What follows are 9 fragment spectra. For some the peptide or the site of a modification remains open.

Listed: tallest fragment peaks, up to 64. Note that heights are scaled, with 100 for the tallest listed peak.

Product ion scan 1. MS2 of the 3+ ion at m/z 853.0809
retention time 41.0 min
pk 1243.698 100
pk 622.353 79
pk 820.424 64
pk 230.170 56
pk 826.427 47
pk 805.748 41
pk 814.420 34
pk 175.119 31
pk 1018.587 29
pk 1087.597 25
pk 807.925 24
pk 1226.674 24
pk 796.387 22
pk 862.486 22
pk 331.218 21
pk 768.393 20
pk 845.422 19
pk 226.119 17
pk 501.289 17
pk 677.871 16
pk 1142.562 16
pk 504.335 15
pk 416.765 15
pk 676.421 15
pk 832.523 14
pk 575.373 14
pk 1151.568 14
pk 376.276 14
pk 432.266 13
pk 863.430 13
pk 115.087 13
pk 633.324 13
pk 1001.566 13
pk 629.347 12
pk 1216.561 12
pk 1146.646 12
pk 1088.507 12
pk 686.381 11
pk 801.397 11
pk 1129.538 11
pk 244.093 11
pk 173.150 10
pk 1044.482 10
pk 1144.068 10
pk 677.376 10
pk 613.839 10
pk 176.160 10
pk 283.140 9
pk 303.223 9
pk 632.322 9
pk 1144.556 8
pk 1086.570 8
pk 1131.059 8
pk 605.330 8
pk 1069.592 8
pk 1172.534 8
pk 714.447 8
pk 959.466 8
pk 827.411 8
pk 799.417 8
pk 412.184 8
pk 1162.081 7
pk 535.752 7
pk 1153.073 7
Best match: [+229.1629]-TTS[+79.9663]QTDNEQPQGETAQK[+229.1629]R, 85%; or [+229.1629]-TTSQT[+79.9663]DNEQPQGETAQK[+229.1629]R, 10%
The fragments leave the site open.
Intensity explained: 59%
Backbone bonds with an ion: 9 of 17
Peak assignments (first sequence): 175.119 = y(1); 832.523 = y(5); 416.765 = y(5)^2+; 1018.587 = y(7); 1146.646 = y(8); 1243.698 = y(9); 622.353 = y(9)^2+; 686.381 = y(10)^2+; 807.925 = y(12)^2+; 331.218 = b(1); 432.266 = b(2); 714.447 = y(4)-NH3; 1001.566 = y(7)-NH3; 1226.674 = y(9)-NH3; 613.839 = y(9)-NH3^2+; 677.376 = y(10)-H2O^2+; 677.871 = y(10)-NH3^2+; 799.417 = y(12)-NH3^2+; 501.289 = b(3)-H3PO4; 629.347 = b(4)-H3PO4; 845.422 = b(6)-H3PO4; 959.466 = b(7)-H3PO4; 1088.507 = b(8)-H3PO4; 1216.561 = b(9)-H3PO4; 303.223 = a(1); 820.424 = parent-H3PO4^3+; 226.119 = QP internal; 244.093 = NE internal; 283.140 = PQG internal; 412.184 = PQGE internal; 230.170 = whole tag

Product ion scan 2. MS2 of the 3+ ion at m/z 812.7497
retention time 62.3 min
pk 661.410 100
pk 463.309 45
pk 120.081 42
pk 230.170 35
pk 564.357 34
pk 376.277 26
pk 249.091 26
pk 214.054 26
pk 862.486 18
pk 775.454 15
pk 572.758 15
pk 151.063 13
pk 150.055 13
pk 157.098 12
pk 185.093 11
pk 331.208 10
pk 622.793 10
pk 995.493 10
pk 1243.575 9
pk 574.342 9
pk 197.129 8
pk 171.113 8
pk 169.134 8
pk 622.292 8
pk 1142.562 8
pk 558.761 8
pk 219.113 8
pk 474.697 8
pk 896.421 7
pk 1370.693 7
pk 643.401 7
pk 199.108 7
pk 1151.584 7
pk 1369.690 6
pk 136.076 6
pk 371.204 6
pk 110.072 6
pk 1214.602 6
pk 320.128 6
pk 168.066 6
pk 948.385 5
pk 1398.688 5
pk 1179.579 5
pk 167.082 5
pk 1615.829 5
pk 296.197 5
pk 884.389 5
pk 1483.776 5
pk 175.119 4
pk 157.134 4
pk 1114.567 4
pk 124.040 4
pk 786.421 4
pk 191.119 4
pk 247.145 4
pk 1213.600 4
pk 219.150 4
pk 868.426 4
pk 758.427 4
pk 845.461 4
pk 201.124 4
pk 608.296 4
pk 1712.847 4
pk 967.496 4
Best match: TM[+15.9949]ADNNERPVVFALSNPTSK[+229.1629], 99%
Intensity explained: 70%
Backbone bonds with an ion: 11 of 19
Peak assignments: 376.277 = y(1); 463.309 = y(2); 564.357 = y(3); 661.410 = y(4); 331.208 = y(4)^2+; 775.454 = y(5); 862.486 = y(6); 249.091 = b(2); 320.128 = b(3); 948.385 = b(8); 474.697 = b(8)^2+; 572.758 = b(10)^2+; 1243.575 = b(11); 622.292 = b(11)^2+; 643.401 = y(4)-H2O; 758.427 = y(5)-NH3; 845.461 = y(6)-NH3; 185.093 = b(2)-CH4SO; 884.389 = b(8)-CH4SO; 1179.579 = b(11)-CH4SO; 169.134 = PV-CO internal; 171.113 = PT-CO internal; 191.119 = FA-CO internal; 197.129 = PV internal; 199.108 = PT internal; 201.124 = LS internal; 219.113 = FA internal; 219.150 = VF-CO internal; 247.145 = VF internal; 296.197 = PVV internal; 120.081 = imm. F; 230.170 = whole tag; 622.793 = b(11)^2+ isotope

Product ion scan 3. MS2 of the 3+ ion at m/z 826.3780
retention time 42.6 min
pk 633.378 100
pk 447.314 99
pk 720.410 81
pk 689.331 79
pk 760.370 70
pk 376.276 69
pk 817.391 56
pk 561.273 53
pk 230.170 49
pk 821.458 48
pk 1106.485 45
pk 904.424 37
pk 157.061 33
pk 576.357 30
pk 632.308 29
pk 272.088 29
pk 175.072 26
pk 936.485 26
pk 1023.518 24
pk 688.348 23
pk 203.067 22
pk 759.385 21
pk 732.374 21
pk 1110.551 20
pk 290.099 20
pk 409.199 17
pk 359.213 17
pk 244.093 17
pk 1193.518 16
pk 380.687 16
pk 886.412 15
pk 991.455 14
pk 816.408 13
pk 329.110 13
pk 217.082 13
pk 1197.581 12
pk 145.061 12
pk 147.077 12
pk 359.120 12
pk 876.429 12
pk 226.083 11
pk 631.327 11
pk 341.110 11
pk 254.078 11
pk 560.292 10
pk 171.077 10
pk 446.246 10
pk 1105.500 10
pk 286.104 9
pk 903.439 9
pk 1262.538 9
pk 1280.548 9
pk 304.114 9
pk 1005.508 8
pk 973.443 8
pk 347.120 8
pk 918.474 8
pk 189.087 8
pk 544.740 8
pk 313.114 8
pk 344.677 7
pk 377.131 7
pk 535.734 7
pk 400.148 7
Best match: [+229.1629]-ESN[+0.9840]AGAGSSDSSSSSDTSGEAK[+229.1629], 98%
Intensity explained: 85%
Backbone bonds with an ion: 21 of 21
Peak assignments: 376.276 = y(1); 447.314 = y(2); 576.357 = y(3); 633.378 = y(4); 720.410 = y(5); 821.458 = y(6); 936.485 = y(7); 1023.518 = y(8); 1110.551 = y(9); 1197.581 = y(10); 359.213 = b(1); 446.246 = b(2); 561.273 = b(3); 632.308 = b(4); 689.331 = b(5); 760.370 = b(6); 817.391 = b(7); 904.424 = b(8); 991.455 = b(9); 1106.485 = b(10); 1193.518 = b(11); 1280.548 = b(12); 918.474 = y(7)-H2O; 1005.508 = y(8)-H2O; 886.412 = b(8)-H2O; 973.443 = b(9)-H2O; 1262.538 = b(12)-H2O; 732.374 = a(6); 876.429 = a(8); 145.061 = GS internal; 147.077 = SS-CO internal; 157.061 = SS-H2O internal; 171.077 = TS-H2O internal; 175.072 = SS internal; 189.087 = TS internal; 203.067 = SN[+0.9840] internal; 217.082 = DT internal; 244.093 = N[+0.9840]AG internal; 272.088 = SSD-H2O internal; 286.104 = SDT-H2O internal; 290.099 = SSD internal; 304.114 = SDT internal; 347.120 = GSSD internal; 377.131 = SSDS internal; 230.170 = whole tag

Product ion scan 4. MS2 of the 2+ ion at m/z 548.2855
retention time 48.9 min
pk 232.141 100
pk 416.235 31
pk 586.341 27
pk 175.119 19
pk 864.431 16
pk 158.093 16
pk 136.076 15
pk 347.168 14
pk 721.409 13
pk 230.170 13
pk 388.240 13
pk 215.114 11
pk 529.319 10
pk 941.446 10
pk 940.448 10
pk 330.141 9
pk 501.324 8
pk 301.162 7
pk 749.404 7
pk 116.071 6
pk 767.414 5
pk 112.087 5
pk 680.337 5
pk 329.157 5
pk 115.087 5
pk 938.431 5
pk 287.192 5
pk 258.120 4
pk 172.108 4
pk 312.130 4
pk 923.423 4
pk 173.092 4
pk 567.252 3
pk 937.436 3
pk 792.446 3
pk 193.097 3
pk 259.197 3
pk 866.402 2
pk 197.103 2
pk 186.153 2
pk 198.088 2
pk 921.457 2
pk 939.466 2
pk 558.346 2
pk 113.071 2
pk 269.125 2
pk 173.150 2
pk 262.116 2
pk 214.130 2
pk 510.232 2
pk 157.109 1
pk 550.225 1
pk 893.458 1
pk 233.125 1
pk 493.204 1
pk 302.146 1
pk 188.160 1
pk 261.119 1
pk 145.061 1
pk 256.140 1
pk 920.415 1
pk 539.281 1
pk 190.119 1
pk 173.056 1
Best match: [+229.1629]-GEIGYN[+0.9840]GR, 99%
Intensity explained: 78%
Backbone bonds with an ion: 7 of 7
Peak assignments: 175.119 = y(1); 232.141 = y(2); 347.168 = y(3); 510.232 = y(4); 567.252 = y(5); 680.337 = y(6); 287.192 = b(1); 416.235 = b(2); 529.319 = b(3); 586.341 = b(4); 749.404 = b(5); 864.431 = b(6); 921.457 = b(7); 157.109 = y(1)-H2O; 158.093 = y(1)-NH3; 214.130 = y(2)-H2O; 215.114 = y(2)-NH3; 329.157 = y(3)-H2O; 330.141 = y(3)-NH3; 493.204 = y(4)-NH3; 550.225 = y(5)-NH3; 259.197 = a(1); 388.240 = a(2); 501.324 = a(3); 558.346 = a(4); 721.409 = a(5); 893.458 = a(7); 539.281 = parent-H2O^2+; 145.061 = N[+0.9840]G-CO internal; 173.056 = N[+0.9840]G internal; 112.087 = imm. R-NH3; 136.076 = imm. Y; 230.170 = whole tag

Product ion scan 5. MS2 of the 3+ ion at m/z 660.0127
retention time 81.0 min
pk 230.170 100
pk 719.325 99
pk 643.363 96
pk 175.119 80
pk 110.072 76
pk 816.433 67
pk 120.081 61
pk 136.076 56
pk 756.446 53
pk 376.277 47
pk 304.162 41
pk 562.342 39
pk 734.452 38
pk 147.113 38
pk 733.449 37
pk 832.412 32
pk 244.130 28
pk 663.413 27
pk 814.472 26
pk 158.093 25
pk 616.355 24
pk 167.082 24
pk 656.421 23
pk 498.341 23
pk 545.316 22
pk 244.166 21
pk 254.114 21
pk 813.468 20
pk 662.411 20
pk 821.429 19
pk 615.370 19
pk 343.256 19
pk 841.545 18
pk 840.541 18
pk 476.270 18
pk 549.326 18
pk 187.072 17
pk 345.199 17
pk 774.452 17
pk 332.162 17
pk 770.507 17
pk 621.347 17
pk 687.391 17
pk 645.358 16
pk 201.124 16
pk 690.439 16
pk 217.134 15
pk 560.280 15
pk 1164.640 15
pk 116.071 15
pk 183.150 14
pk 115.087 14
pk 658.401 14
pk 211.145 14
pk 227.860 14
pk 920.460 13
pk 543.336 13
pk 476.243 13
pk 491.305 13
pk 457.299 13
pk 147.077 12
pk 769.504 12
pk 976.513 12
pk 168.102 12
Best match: [+229.1629]-NLGEILSSC[+57.0215]ELIDER isolated at M+1, 75%
Peak assignments: 175.119 = y(1); 304.162 = y(2); 645.358 = y(5); 457.299 = b(2); 643.363 = b(4); 756.446 = b(5); 158.093 = y(1)-NH3; 615.370 = a(4); 230.170 = whole tag

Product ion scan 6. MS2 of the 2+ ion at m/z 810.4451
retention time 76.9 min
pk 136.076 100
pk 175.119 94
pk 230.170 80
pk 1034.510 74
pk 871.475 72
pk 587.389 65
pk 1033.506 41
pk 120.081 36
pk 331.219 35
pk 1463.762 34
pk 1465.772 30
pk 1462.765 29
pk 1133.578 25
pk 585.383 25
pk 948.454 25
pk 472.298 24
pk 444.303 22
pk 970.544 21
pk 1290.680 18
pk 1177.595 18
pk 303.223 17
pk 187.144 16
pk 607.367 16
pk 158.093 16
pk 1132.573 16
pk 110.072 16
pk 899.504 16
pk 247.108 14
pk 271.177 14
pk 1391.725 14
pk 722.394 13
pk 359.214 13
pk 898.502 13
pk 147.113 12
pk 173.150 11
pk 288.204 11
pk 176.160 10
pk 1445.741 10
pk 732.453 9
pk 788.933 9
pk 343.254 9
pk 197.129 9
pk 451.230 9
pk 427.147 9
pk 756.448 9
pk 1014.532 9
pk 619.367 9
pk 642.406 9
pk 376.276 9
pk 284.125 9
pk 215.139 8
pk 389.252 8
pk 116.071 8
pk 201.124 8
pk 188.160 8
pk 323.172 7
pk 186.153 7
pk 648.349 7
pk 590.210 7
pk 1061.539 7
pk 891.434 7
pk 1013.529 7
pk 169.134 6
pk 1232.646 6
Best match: [+229.1629]-TLYDD[-18.0106]VDVVTIR, 45%; or [+229.1629]-TLYDDVD[-18.0106]VVTIR, 45%
The fragments leave the site open.
Peak assignments (first sequence): 175.119 = y(1); 288.204 = y(2); 389.252 = y(3); 587.389 = y(5); 898.502 = y(8); 1013.529 = y(9); 331.219 = b(1); 444.303 = b(2); 607.367 = b(3); 722.394 = b(4); 1033.506 = b(7); 1132.573 = b(8); 158.093 = y(1)-NH3; 271.177 = y(2)-NH3; 303.223 = a(1); 427.147 = DD[-18.0106]VD internal; 136.076 = imm. Y; 230.170 = whole tag; 1014.532 = y(9) isotope

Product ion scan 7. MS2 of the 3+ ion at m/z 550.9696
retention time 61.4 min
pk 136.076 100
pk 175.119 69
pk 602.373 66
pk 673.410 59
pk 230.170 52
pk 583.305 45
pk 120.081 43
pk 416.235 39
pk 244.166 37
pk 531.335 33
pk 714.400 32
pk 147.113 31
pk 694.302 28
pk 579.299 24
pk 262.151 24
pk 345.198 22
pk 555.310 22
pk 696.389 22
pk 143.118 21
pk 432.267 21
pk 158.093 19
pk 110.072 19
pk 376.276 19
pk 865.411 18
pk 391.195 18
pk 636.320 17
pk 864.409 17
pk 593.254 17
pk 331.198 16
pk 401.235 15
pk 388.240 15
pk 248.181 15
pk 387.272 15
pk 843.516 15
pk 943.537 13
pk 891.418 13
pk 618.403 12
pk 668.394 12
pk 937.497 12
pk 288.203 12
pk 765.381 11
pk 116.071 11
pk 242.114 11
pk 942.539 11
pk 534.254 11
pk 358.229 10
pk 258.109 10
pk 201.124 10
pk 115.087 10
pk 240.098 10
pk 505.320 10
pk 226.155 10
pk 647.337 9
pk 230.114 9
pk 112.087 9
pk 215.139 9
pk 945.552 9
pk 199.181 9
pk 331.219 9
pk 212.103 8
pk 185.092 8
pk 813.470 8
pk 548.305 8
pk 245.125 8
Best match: [+229.1629]-TTVAALGITSDESR isolated at M+1, 99%
Intensity explained: 36%
Backbone bonds with an ion: 12 of 13
Peak assignments: 175.119 = y(1); 262.151 = y(2); 391.195 = y(3); 593.254 = y(5); 694.302 = y(6); 864.409 = y(8); 331.219 = b(1); 432.267 = b(2); 531.335 = b(3); 602.373 = b(4); 673.410 = b(5); 843.516 = b(7); 158.093 = y(1)-NH3; 245.125 = y(2)-NH3; 112.087 = imm. R-NH3; 230.170 = whole tag; 865.411 = y(8) isotope

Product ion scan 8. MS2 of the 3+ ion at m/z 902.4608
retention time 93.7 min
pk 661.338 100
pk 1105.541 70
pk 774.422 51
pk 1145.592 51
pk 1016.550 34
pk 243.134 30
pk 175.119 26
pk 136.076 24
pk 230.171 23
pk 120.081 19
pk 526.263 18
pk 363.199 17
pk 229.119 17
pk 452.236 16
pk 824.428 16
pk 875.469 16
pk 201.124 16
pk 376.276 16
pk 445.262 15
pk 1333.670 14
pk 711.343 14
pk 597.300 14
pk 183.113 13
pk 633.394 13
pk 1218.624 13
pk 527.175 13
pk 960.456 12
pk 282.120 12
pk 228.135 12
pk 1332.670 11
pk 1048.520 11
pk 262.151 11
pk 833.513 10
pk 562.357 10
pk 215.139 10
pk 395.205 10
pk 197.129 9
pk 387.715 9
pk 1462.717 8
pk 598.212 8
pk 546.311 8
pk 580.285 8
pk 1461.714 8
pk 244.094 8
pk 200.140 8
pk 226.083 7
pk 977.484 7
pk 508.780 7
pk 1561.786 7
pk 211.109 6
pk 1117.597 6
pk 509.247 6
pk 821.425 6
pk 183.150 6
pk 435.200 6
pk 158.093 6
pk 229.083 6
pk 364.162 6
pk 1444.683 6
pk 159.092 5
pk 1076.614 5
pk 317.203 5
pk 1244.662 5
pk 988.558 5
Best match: [+229.1629]-SQTDLELEVENLGAH[+15.9949]LNAYTSR, 90%
Intensity explained: 76%
Backbone bonds with an ion: 20 of 21
Peak assignments: 175.119 = y(1); 262.151 = y(2); 363.199 = y(3); 526.263 = y(4); 597.300 = y(5); 711.343 = y(6); 824.428 = y(7); 977.484 = y(8); 1048.520 = y(9); 1105.541 = y(10); 1218.624 = y(11); 1332.670 = y(12); 1461.714 = y(13); 317.203 = b(1); 445.262 = b(2); 546.311 = b(3); 661.338 = b(4); 774.422 = b(5); 1016.550 = b(7); 1145.592 = b(8); 1244.662 = b(9); 158.093 = y(1)-NH3; 960.456 = y(8)-NH3; 1444.683 = y(13)-NH3; 988.558 = a(7); 1117.597 = a(8); 200.140 = NL-CO internal; 201.124 = DL-CO internal; 215.139 = LE-CO internal; 226.083 = EN-H2O internal; 228.135 = NL internal; 229.119 = DL internal; 243.134 = LE internal; 244.094 = EN internal; 282.120 = GAH[+15.9949] internal; 395.205 = LGAH[+15.9949] internal; 136.076 = imm. Y; 230.171 = whole tag; 1333.670 = y(12) isotope; 1462.717 = y(13) isotope

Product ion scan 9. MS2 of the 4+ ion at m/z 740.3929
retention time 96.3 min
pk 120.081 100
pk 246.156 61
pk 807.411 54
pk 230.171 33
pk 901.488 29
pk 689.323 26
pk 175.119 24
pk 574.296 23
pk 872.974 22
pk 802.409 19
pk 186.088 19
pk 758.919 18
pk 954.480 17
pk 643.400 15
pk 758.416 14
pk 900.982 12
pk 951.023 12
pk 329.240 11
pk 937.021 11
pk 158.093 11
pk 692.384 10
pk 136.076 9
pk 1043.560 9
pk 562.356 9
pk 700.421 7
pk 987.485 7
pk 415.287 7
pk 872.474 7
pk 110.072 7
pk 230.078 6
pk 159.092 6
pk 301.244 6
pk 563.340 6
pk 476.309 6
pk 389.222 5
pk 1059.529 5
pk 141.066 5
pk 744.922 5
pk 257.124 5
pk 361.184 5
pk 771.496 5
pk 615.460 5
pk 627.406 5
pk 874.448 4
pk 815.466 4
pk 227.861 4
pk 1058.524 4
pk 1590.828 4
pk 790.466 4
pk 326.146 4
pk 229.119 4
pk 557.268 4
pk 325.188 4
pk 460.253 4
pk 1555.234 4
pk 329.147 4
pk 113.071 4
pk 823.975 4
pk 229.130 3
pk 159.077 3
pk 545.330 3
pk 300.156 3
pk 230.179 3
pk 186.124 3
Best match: [+229.1629]-VFSEDFFGK[+229.1629]LDGVANALDNVDAR isolated at M+1, 99%
Intensity explained: 81%
Backbone bonds with an ion: 18 of 22
Peak assignments: 175.119 = y(1); 246.156 = y(2); 361.184 = y(3); 460.253 = y(4); 574.296 = y(5); 689.323 = y(6); 802.409 = y(7); 987.485 = y(9); 1058.524 = y(10); 329.240 = b(1); 476.309 = b(2); 563.340 = b(3); 692.384 = b(4); 807.411 = b(5); 954.480 = b(6); 758.416 = b(9)^2+; 872.474 = b(11)^2+; 900.982 = b(12)^2+; 158.093 = y(1)-NH3; 229.130 = y(2)-NH3; 557.268 = y(5)-NH3; 545.330 = b(3)-H2O; 301.244 = a(1); 186.088 = AN internal; 229.119 = LD internal; 230.078 = DN internal; 257.124 = ANA internal; 300.156 = ALD internal; 329.147 = DNV internal; 415.287 = GK[+229.1629] internal; 562.356 = FGK[+229.1629] internal; 643.400 = GK[+229.1629]LD internal; 120.081 = imm. F; 230.171 = whole tag; 758.919 = b(9)^2+ isotope; 872.974 = b(11)^2+ isotope; 901.488 = b(12)^2+ isotope; 1059.529 = y(10) isotope

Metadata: Species: Drosophila melanogaster. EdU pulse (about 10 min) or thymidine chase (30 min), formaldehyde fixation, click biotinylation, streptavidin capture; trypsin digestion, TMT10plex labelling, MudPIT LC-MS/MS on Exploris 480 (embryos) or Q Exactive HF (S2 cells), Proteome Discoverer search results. Sample details: extract: iPOND streptavidin pull-down of EdU-labelled nascent chromatin; multiplexed conditions: EdU pulse and thymidine chase replicates. Digestion of the proteins employed trypsin. Fragmentation | HCD.